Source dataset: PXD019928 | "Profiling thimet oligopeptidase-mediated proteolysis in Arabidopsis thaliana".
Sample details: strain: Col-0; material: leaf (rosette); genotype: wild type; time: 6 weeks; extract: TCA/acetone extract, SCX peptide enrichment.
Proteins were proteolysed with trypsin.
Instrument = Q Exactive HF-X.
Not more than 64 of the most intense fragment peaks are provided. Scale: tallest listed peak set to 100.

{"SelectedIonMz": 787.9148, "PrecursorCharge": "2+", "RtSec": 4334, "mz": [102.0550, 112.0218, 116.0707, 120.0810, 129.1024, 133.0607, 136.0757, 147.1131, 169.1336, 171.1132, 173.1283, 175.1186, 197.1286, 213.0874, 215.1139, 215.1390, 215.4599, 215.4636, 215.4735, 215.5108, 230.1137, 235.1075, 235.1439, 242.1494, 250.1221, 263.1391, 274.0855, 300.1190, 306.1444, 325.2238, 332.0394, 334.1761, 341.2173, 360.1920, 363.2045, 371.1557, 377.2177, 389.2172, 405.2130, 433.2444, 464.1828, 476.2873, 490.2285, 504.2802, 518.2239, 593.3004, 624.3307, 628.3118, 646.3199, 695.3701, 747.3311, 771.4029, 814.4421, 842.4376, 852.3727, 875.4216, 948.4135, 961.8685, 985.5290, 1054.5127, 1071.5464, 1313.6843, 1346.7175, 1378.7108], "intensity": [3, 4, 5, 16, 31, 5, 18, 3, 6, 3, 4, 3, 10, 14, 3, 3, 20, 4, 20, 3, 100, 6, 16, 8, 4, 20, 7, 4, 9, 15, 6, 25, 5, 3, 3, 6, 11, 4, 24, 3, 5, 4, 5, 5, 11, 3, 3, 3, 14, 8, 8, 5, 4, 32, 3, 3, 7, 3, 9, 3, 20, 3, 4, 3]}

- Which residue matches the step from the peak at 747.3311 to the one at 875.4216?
  The match is lysine (K): gap 128.0905, residue mass 128.0950.

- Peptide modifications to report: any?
  None.

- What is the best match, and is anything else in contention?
  VYAAVPVKPSDAFPN
Match confidence: near certain, 99%

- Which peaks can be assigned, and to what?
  {"230.11": "y2", "334.18": "b3", "405.21": "b4", "263.14": "b2", "1071.55": "y10", "136.08": "immonium Y", "120.08": "immonium F", "235.14": "a2", "325.22": "internal PVK", "213.09": "y2-NH3", "377.22": "a4", "518.22": "internal PSDAF", "197.13": "internal VP", "306.14": "internal YAA", "747.33": "y7", "242.15": "internal AAV", "371.16": "internal PSDA", "169.13": "internal VP-CO", "235.11": "internal YA", "133.06": "y1", "504.28": "b5", "476.29": "a5", "300.12": "internal PSD", "171.11": "internal AV", "875.42": "y8", "624.33": "internal PVKPSD", "1054.51": "y10-NH3"}

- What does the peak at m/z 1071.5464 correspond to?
  The peak at m/z 1071.5464 is assigned to y10, which represents the last 10 residues (PVKPSDAFPN), charge 1+.